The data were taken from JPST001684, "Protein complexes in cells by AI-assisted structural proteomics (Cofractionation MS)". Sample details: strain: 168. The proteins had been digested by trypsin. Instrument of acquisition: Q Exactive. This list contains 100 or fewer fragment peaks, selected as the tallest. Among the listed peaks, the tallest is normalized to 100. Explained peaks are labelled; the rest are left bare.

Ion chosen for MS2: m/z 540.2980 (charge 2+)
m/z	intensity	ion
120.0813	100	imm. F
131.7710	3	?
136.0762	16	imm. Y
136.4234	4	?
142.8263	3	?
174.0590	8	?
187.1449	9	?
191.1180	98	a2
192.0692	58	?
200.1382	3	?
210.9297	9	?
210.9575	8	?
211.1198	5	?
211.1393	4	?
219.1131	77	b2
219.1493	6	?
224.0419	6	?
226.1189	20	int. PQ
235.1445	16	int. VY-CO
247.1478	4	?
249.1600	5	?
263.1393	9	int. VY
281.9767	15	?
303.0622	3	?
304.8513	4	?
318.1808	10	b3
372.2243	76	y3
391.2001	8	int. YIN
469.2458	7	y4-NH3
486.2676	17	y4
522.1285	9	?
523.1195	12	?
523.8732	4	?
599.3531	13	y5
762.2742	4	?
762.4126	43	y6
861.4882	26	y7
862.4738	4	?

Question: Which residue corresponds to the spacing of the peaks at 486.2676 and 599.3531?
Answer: Observed difference: 113.0855. Matching residue: leucine or isoleucine (L/I). Residue mass: 113.0841.

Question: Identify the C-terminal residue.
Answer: K, lysine.

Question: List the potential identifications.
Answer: AFVYINPQK
Est. probability: 0.99

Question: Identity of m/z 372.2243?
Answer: m/z 372.2243 corresponds to y3, i.e. the last 3 residues (PQK), charge 1+.

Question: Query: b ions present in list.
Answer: b2 and b3.

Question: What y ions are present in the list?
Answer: y3, y4, y5, y6 and y7.

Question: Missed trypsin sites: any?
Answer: No site was missed.